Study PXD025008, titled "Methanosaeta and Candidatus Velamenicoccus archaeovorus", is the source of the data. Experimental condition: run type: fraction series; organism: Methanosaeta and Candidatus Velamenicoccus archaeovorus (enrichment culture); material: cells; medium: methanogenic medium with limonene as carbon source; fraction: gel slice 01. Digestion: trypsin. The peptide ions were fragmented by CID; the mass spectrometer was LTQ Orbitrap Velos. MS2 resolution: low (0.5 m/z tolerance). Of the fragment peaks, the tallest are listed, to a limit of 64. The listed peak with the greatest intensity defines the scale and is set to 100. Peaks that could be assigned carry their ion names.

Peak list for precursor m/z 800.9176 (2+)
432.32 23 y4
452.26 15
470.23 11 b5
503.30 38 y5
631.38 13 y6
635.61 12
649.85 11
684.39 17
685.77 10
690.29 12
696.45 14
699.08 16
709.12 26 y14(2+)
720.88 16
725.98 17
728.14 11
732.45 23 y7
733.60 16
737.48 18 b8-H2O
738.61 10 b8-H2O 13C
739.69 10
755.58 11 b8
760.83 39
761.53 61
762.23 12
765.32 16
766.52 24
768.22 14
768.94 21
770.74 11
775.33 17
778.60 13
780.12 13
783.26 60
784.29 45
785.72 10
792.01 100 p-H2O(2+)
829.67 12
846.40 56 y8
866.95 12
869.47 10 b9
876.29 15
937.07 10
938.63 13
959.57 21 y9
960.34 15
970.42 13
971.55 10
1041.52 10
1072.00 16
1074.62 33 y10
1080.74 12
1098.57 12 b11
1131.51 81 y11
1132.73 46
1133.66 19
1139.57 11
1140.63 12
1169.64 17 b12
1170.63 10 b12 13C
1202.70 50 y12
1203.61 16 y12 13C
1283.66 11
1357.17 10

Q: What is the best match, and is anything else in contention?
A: IATIAGDLNTQAGEAR 0.99

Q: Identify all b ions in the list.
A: b5, b8, b9, b11 and b12.

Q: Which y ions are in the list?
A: y4, y5, y6, y7, y8, y9, y10, y11, y12 and y14.

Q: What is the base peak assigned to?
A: You are looking at p-H2O(2+) at m/z 792.01, which corresponds to the whole peptide after loss of water.